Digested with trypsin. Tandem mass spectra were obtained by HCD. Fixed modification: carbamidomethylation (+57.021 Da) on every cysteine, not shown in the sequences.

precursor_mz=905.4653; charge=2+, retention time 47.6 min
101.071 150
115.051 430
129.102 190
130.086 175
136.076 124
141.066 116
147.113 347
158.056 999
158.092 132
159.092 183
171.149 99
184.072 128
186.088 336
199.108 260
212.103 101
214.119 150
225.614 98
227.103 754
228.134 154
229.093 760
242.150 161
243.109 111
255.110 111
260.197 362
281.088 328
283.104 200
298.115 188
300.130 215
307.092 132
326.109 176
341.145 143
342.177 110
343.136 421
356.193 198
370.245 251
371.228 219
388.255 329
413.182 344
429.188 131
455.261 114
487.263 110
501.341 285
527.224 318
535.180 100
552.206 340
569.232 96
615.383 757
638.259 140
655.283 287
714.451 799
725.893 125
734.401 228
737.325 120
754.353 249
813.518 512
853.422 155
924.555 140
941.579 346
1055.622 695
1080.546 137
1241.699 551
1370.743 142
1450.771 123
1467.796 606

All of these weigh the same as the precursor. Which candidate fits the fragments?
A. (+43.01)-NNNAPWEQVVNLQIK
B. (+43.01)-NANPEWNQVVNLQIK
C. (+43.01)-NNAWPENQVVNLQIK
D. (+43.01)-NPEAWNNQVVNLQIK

The answer is B. Matched b and y ions by option: 9 for A, 17 for B, 13 for C and 11 for D.

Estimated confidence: 0.85
Explained peaks: 147.113: y1, 260.197: y2, 388.255: y3, 501.341: y4, 615.383: y5, 714.451: y6, 813.518: y7, 941.579: y8, 1055.622: y9, 1241.699: y10, 1370.743: y11, 1467.796: y12, 734.401: y12^2+, 158.056: b1, 229.093: b2, 343.136: b3, 569.232: b5, 129.102: y1-H2O, 130.086: y1-NH3, 370.245: y3-H2O, 371.228: y3-NH3, 924.555: y8-NH3, 1450.771: y12-NH3, 725.893: y12-NH3^2+, 326.109: b3-NH3, 552.206: b5-NH3, 158.092: AN-CO internal, 186.088: AN internal, 199.108: PE-CO internal, 212.103: NP internal, 214.119: VN internal, 227.103: PE internal, 228.134: QV internal, 242.150: LQ internal, 243.109: NQ internal, 341.145: NPE internal, 342.177: NQV internal, 356.193: NLQ internal, 413.182: PEW internal, 429.188: WNQ internal, 455.261: VNLQ internal, 527.224: NPEW internal, 655.283: PEWNQ internal, 754.353: PEWNQV internal, 101.071: Imm-Q, 159.092: Imm-W